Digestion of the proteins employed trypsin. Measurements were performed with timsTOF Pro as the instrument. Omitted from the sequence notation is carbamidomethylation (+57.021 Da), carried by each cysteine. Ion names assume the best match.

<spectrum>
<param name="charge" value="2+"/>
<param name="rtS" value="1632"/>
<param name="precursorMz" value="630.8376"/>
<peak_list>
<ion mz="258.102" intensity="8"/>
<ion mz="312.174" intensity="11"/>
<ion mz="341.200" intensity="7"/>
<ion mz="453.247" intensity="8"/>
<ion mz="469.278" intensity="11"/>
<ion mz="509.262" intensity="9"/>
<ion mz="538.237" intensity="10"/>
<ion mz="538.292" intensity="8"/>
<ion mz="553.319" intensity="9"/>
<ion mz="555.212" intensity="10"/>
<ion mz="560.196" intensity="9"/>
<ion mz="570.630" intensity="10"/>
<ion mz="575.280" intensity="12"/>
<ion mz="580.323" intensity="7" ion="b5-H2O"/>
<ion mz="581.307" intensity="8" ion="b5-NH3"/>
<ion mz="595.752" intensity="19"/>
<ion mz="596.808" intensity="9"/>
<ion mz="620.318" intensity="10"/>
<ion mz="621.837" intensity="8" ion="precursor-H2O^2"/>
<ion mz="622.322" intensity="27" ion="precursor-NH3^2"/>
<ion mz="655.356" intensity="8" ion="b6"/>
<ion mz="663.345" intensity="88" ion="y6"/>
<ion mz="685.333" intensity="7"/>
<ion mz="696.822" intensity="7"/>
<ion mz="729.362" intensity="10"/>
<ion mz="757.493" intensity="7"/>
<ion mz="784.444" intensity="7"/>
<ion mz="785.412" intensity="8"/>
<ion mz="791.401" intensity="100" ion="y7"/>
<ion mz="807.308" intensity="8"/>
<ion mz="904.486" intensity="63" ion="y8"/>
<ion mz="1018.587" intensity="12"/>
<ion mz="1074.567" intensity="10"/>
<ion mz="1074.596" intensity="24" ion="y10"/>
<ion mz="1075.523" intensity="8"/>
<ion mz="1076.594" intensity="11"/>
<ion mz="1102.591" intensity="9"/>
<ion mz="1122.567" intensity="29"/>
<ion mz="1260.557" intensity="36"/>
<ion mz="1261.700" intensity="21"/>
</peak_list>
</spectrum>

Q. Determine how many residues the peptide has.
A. Number of residues: 11.

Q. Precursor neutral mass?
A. The neutral mass is 1259.661 Da, from (m/z − 1.00728) × 2.

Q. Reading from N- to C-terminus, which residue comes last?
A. Arginine, symbol R.

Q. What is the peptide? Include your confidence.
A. WGLLQGQTTTR (secure)

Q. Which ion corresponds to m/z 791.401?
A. The peak at m/z 791.401 belongs to y7, i.e. the last 7 residues (QGQTTTR), charge 1+.

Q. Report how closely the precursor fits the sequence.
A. -1.3 ppm, based on a calculated m/z of 630.8384.